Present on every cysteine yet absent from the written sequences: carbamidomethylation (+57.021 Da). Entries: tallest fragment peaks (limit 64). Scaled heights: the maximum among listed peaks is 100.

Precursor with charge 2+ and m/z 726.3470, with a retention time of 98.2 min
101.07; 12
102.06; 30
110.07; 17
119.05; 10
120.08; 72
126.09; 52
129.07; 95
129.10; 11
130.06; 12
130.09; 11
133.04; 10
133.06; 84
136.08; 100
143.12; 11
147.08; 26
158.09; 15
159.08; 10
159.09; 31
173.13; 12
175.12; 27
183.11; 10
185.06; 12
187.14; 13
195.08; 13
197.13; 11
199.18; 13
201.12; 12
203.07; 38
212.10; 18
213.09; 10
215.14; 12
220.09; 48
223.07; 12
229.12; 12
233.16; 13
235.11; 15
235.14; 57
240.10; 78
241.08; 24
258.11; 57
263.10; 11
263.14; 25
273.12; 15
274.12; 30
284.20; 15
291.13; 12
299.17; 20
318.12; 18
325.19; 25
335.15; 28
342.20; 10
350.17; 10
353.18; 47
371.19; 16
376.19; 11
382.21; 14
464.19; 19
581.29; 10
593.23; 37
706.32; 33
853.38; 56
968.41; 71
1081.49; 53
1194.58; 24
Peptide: EQILDFLEECR
Posterior probability: 99%
Mass error: +2.2 ppm | Protein: Alpha-catulin (Bma-ctn-1, A0A4E9FH25) | Position in protein: 348-358 | Species: Brugia malayi | Neutral mass: 1450.679 Da | Order not fixed by the main ion series: E1-Q2
Assignments:
* 101.07 = imm. Q
* 102.06 = a1
* 120.08 = imm. F
* 133.04 = imm. C(cam)
* 158.09 = y1-17
* 175.12 = y1
* 201.12 = internal LD-28
* 229.12 = internal LD
* 235.11 = internal DF-28
* 240.10 = b2-18
* 241.08 = b2-17
* 258.11 = b2
* 263.10 = internal DF
* 318.12 = y2-17
* 335.15 = y2
* 342.20 = internal ILD
* 353.18 = b3-18
* 371.19 = b3
* 376.19 = internal LDF
* 464.19 = y3
* 581.29 = b5-18
* 593.23 = y4
* 706.32 = y5
* 853.38 = y6
* 968.41 = y7
* 1081.49 = y8
* 1194.58 = y9

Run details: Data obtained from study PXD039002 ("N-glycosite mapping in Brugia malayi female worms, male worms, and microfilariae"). Material from Brugia malayi was analysed. Recorded for this sample: material: microfilariae; time: microfilariae; treatment: PNGase F deglycosylation in 18O water; extract: total tryptic peptides (no enrichment). Digestion: trypsin. Precursors were fragmented using HCD; instrument: Q Exactive.